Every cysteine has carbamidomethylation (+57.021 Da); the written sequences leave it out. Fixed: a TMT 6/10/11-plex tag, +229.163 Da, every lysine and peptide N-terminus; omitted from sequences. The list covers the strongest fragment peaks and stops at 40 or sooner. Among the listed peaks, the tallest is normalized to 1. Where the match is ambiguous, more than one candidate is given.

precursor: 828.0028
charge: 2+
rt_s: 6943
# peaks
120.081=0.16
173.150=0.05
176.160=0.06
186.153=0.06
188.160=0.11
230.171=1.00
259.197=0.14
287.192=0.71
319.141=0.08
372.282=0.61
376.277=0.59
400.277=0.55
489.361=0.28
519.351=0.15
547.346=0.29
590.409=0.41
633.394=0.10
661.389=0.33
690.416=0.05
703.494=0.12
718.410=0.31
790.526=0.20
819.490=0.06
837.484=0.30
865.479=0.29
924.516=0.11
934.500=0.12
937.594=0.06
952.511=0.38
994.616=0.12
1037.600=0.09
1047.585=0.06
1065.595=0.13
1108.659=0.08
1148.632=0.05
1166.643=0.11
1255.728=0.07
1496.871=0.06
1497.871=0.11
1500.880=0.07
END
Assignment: GIFNGFSITLK 0.99
Modifications: only the fixed ones
Elemental formula: C73[13C]8H129N15[15N]2O19
Theoretical neutral mass: 1653.9860 Da
Mass error: +3.1 ppm
Explained intensity: 94%
Bonds covered: 10 of 10
Protein's organism: Mus musculus
Annotation:
| m/z | ion |
|---|---|
| 120.081 | Imm-F |
| 230.171 | whole tag |
| 259.197 | a1 |
| 287.192 | b1 |
| 319.141 | int(FNG) |
| 372.282 | a2 |
| 376.277 | y1 |
| 400.277 | b2 |
| 489.361 | y2 |
| 519.351 | a3 |
| 547.346 | b3 |
| 590.409 | y3 |
| 633.394 | a4 |
| 661.389 | b4 |
| 690.416 | a5 |
| 703.494 | y4 |
| 718.410 | b5 |
| 790.526 | y5 |
| 819.490 | precursor-NH3²⁺ |
| 837.484 | a6 |
| 865.479 | b6 |
| 924.516 | a7 |
| 934.500 | b7-H2O |
| 937.594 | y6 |
| 952.511 | b7 |
| 994.616 | y7 |
| 1037.600 | a8 |
| 1047.585 | b8-H2O |
| 1065.595 | b8 |
| 1108.659 | y8 |
| 1148.632 | b9-H2O |
| 1166.643 | b9 |
| 1255.728 | y9 |

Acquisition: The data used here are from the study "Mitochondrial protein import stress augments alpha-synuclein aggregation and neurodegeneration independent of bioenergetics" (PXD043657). Species: Mus musculus. The protease here was trypsin. The instrument in this experiment was Orbitrap Fusion Lumos.